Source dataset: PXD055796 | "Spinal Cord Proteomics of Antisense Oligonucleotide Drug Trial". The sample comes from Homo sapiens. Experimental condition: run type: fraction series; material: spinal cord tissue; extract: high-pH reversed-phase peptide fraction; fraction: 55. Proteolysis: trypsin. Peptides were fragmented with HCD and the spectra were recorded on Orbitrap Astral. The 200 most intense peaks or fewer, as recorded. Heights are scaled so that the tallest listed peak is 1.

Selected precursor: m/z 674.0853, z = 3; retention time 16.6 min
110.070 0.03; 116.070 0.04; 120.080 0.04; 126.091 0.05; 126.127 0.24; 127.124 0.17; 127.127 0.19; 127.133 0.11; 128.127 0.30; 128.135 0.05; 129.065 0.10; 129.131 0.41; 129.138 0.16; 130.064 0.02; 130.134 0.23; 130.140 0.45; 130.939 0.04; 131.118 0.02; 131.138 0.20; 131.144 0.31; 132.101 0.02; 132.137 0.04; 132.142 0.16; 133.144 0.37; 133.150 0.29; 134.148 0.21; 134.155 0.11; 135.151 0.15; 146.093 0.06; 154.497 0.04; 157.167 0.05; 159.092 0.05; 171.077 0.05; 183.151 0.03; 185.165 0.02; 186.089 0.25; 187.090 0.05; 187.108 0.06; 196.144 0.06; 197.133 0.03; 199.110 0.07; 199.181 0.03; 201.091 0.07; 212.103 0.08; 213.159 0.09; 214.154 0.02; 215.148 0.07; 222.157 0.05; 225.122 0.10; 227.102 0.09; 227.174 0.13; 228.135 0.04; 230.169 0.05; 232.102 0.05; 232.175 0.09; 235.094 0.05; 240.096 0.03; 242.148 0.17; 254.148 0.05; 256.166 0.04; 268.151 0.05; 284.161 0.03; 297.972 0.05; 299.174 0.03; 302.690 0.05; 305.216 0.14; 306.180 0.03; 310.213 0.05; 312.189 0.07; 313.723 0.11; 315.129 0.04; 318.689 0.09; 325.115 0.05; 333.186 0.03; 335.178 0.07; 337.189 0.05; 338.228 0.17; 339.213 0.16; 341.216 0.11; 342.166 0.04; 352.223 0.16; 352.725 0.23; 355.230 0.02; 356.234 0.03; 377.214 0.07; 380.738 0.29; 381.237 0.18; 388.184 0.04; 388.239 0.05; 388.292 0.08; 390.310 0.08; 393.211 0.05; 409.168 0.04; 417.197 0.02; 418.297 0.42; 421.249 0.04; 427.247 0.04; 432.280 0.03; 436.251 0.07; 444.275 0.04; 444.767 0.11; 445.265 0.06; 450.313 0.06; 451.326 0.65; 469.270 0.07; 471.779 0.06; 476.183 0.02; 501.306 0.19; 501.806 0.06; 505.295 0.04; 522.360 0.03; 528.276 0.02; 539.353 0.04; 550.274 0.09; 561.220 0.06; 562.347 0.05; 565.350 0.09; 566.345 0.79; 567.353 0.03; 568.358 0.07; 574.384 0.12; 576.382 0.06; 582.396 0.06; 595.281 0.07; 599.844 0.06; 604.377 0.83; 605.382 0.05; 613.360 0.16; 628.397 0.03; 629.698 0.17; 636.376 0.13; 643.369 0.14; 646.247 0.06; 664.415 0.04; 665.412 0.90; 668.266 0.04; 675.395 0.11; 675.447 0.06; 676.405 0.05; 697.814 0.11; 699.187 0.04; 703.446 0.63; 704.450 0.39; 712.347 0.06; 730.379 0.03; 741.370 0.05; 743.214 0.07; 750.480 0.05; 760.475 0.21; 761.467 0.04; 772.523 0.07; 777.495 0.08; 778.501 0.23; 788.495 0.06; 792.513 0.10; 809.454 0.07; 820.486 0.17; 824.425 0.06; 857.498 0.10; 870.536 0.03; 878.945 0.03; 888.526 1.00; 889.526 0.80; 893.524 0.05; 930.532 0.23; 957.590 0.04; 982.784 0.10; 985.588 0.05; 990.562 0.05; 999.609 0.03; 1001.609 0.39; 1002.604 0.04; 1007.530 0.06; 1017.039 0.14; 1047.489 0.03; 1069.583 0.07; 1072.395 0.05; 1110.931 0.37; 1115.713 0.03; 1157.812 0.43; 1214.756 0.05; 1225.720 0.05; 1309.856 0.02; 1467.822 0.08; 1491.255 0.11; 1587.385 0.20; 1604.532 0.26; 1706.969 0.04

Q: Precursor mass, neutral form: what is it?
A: 2019.234 Da. Working: subtract the proton mass 1.00728 from the m/z, then multiply by 3.

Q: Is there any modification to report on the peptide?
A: Yes, the peptide carries a TMTpro tag on the N-terminus and a TMTpro tag on K12.

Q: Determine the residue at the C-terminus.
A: Lysine, i.e. K.

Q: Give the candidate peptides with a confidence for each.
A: (tmtpro)-LWVGQLLQLVDK(tmtpro)
Estimated confidence: confident

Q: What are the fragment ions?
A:
m/z 126.127: reporter ion
m/z 127.124: reporter ion
m/z 127.127: reporter ion
m/z 127.133: reporter ion
m/z 128.127: reporter ion
m/z 128.135: reporter ion
m/z 129.131: reporter ion
m/z 129.138: reporter ion
m/z 130.134: reporter ion
m/z 130.140: reporter ion
m/z 131.138: reporter ion
m/z 131.144: reporter ion
m/z 132.137: reporter ion
m/z 132.142: reporter ion
m/z 133.144: reporter ion
m/z 133.150: reporter ion
m/z 134.148: reporter ion
m/z 134.155: reporter ion
m/z 135.151: reporter ion
m/z 159.092: immonium W
m/z 185.165: int(LV-CO)
m/z 186.089: int(GQ)
m/z 187.090: int(GQ)+i
m/z 199.181: int(LL-CO)
m/z 213.159: int(LV)
m/z 214.154: int(QL-CO)
m/z 227.174: int(LL)
m/z 242.148: int(QL)
m/z 299.174: int(GQL)
m/z 305.216: whole tag
m/z 341.216: int(QLV)
m/z 390.310: a1
m/z 418.297: b1
m/z 451.326: y1
m/z 566.345: y2
m/z 567.353: y2+i
m/z 576.382: a2
m/z 604.377: b2
m/z 605.382: b2+i
m/z 665.412: y3
m/z 703.446: b3
m/z 704.450: b3+i
m/z 760.475: b4
m/z 761.467: y4-NH3
m/z 778.501: y4
m/z 888.526: b5
m/z 889.526: b5+i
m/z 1001.609: b6
m/z 1002.604: b6+i
m/z 1115.713: y7-NH3
m/z 1225.720: b8-NH3

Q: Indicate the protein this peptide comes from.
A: [F-actin]-monooxygenase MICAL1 (MICAL1, Q8TDZ2), residues 969 to 980.

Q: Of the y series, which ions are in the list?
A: y1, y2, y3 and y4.

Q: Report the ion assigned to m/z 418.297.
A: The peak at m/z 418.297 is the ion b1, which here means the first residue (L), charge 1+.

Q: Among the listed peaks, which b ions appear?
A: b1, b2, b3, b4, b5 and b6.